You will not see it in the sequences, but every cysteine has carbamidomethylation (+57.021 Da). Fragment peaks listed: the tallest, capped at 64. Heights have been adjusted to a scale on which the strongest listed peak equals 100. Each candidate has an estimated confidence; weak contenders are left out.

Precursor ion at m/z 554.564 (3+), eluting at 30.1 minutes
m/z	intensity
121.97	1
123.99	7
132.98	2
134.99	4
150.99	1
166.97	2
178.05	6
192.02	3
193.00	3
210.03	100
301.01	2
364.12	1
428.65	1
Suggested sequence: unknown
Measured neutral mass: 1660.670 Da

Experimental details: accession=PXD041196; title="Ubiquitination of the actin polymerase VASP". The material is from Homo sapiens. Sample conditions: strain: HEK293; material: immunoprecipitated Myc-VASP gel band; genotype: overexpression of Myc-tagged human VASP; treatment: MG-132; dose: 10 µM; time: 1 h; extract: Myc immunoprecipitation. The proteins were cleaved with trypsin. The mass spectrometer used was Q Exactive HF, with HCD as the fragmentation method.